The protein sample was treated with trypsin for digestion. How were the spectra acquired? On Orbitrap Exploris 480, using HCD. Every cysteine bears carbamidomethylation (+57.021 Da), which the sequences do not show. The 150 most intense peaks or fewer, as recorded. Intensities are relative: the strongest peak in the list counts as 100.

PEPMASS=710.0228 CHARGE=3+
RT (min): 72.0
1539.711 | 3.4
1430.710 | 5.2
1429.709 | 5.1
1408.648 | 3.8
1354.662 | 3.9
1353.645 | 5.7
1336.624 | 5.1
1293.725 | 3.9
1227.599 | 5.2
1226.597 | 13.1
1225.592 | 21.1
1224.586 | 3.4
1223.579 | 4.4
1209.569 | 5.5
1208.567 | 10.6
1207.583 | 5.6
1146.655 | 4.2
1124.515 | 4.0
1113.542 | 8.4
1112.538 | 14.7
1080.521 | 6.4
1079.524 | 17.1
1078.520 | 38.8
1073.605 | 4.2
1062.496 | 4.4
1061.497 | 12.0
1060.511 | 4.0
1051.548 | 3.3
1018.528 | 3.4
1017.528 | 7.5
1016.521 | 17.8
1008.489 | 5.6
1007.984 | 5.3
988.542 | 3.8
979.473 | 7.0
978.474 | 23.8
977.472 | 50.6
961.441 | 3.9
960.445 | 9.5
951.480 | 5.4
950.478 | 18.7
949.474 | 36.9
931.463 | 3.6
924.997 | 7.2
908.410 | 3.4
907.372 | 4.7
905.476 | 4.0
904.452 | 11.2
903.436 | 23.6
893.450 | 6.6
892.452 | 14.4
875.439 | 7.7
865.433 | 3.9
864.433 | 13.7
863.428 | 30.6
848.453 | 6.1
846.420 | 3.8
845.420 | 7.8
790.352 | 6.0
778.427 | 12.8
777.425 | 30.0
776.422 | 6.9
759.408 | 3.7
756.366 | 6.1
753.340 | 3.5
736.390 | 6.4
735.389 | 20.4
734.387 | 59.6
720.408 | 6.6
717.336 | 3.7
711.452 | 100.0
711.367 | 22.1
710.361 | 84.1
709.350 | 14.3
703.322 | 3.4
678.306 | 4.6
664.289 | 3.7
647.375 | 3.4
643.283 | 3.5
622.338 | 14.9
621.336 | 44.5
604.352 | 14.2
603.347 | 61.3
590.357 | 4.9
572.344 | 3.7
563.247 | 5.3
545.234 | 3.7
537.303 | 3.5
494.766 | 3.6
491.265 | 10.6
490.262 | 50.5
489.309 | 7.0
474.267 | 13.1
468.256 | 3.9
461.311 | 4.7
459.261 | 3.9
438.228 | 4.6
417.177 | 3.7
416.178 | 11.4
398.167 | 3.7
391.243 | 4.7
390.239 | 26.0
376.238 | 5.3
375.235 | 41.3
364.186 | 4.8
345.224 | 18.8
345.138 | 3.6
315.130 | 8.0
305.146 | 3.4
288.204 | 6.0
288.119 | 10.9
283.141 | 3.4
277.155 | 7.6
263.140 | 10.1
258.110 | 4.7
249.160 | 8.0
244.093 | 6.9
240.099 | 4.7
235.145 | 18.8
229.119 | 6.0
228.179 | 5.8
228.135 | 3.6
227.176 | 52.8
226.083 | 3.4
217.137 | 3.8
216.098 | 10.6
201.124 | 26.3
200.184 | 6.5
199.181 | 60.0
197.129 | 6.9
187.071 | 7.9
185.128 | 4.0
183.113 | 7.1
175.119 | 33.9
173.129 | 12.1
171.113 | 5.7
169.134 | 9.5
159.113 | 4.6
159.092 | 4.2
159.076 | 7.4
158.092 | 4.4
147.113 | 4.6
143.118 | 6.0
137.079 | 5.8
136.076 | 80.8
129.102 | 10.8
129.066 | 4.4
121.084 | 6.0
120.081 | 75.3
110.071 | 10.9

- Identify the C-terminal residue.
  R, arginine.

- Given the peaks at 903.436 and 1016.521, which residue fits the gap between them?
  The residue matching the gap of 113.085 is leucine or isoleucine (L/I), residue mass 113.084.

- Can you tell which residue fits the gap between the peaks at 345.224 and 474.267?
  The interval measures 129.043 and matches glutamate (E), residue mass 129.043.

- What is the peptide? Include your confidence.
  1. ISVFDHGFLYGDGVFEGIR [firm, 99%]

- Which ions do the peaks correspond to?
  136.076 = imm Y; 120.081 = imm F; 977.472 = b18++; 621.336 = y5; 949.474 = y9; 175.119 = y1; 777.425 = y7; 201.124 = b2; 903.436 = b8; 345.224 = y3; 950.478 = y9 isotope; 1016.521 = b9; 622.338 = y5 isotope; 1112.538 = y10; 892.452 = y8; 474.267 = y4; 778.427 = y7 isotope; 173.129 = a2; 110.071 = imm H; 1113.542 = y10 isotope; 249.160 = internal-LY-CO; 187.071 = internal-EG; 875.439 = a8; 277.155 = internal-LY; 1017.528 = b9 isotope; 159.076 = internal-EG-CO; 183.113 = b2-H2O; 893.450 = y8 isotope; 720.408 = y6; 756.366 = b7; 288.204 = y2; 121.084 = imm F isotope; 143.118 = internal-GI-CO; 137.079 = imm Y isotope; 171.113 = internal-GI; 1008.489 = y18++ isotope; 951.480 = y9 2nd isotope; 1007.984 = y18++; 1430.710 = y13 isotope; 1429.709 = y13; 158.092 = y1-NH3; 1408.648 = b13; 759.408 = y7-H2O; 931.463 = y9-H2O; 1018.528 = b9 2nd isotope

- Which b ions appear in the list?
  b2, b7, b8, b9, b13 and b18.

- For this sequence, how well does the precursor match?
  theoretical_mz=710.0215; error=+1.9 ppm.

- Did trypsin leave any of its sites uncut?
  Missed cleavages: none.